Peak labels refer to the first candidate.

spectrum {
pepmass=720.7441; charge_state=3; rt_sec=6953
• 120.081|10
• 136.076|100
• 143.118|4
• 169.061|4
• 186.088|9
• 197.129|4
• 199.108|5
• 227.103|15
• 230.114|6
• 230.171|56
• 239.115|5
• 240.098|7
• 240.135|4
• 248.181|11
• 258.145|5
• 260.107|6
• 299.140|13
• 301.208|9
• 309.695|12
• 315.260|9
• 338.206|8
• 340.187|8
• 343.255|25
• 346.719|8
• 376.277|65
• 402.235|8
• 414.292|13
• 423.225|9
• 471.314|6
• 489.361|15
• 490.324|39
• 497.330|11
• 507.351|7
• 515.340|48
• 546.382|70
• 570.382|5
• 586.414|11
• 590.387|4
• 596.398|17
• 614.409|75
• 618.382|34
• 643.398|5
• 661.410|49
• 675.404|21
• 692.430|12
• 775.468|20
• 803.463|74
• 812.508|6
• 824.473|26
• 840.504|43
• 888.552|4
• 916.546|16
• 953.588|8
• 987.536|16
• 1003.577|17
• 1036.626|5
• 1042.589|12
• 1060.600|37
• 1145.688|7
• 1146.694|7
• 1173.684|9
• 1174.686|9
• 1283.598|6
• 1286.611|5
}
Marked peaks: y1 at 376.277, y2 at 489.361, y3 at 546.382, y4 at 661.410, y5 at 824.473, y6 at 987.536, b1 at 343.255, b2 at 490.324, b3 at 618.382, b4 at 675.404, b5 at 803.463, b6 at 916.546, b7 at 1003.577, b8 at 1060.600, b9 at 1173.684, y4-H2O at 643.398, b8-H2O at 1042.589, a1 at 315.260, a3 at 590.387, a5 at 775.468, a6 at 888.552, a9 at 1145.688, internal QG at 186.088, internal LSG-H2O at 240.135, internal LSG at 258.145, F immonium at 120.081, Y immonium at 136.076, tag ion at 230.171, a9+i at 1146.694, b9+i at 1174.686
Candidate: [TMT6plex]-LFQGQLSGLYYDGLK[TMT6plex] (near certain, 99%)
PTMs: a TMT 6/10/11-plex tag on the N-terminus and a TMT 6/10/11-plex tag on K15; Chemical formula: C96[13C]8H160N20[15N]2O27; Precursor neutral mass: 2159.210 Da; Order not shown by the fragments: none

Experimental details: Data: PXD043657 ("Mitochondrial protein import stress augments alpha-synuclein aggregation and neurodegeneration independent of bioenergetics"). The sample originates from Mus musculus. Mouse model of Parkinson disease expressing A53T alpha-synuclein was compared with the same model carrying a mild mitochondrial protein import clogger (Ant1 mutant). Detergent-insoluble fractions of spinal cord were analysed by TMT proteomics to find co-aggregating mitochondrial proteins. The sample: material: spinal cord, Triton X-100 insoluble fraction; extract: 0.5% Triton X-100 insoluble fraction. The proteins were cleaved with trypsin. Instrument | Orbitrap Fusion Lumos.